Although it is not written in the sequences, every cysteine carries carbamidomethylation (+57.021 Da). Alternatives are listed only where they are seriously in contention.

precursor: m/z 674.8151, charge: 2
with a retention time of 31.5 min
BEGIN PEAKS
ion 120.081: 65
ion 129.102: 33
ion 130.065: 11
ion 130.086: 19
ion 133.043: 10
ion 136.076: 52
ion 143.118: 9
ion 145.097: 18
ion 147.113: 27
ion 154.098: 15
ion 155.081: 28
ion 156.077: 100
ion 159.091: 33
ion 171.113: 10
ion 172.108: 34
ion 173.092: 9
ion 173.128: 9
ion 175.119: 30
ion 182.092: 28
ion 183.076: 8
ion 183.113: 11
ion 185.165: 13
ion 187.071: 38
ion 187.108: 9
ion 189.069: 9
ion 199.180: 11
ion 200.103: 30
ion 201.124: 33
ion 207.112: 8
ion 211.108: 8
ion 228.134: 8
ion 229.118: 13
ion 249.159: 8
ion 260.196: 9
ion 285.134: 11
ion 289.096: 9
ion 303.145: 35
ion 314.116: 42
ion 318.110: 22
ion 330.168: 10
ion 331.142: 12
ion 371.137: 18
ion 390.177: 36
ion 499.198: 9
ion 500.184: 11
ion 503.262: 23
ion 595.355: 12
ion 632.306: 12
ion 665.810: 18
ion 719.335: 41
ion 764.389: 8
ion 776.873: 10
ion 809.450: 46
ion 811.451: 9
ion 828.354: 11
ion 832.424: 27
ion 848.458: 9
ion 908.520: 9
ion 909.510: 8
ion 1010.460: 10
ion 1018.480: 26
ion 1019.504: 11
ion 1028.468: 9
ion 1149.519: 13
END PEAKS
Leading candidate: QAMGELSELSFH, confident
Chemical formula: C58H89N15O20S
Precursor error: +2.0 ppm
Share of listed intensity explained: 58%
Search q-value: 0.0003
Protein match: Pregnancy zone protein (PZP, P20742)
Residues: 481-492
Taxon: Homo sapiens
Observed mass: 1347.616 Da
Specificity: one end was not made by the enzyme
Residues whose order the peaks leave open: Q1-A2, G4-E5
Matched peaks: imm. F (120.081), y1 (156.077), a2 (172.108), int. LS-CO (173.128), b2-H2O (182.092), b2-NH3 (183.076), int. LS-H2O (183.113), int. GE (187.071), int. MG (189.069), b2 (200.103), int. LS (201.124), y2-H2O (285.134), y2 (303.145), b3-NH3 (314.116), int. MGE (318.110), int. ELS (330.168), b3 (331.142), b4-NH3 (371.137), y3 (390.177), b5-H2O (499.198), b5-NH3 (500.184), y4 (503.262), y5 (632.306), prec-H2O^2 (665.810), y6 (719.335), b8-H2O (828.354), y7 (832.424), y9 (1018.480), b10-H2O (1028.468), y10 (1149.519)

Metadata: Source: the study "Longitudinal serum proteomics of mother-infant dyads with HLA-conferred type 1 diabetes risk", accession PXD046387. The sample material stems from Homo sapiens. The protease used was trypsin. Note that the data were acquired on Q Exactive HF with HCD fragmentation.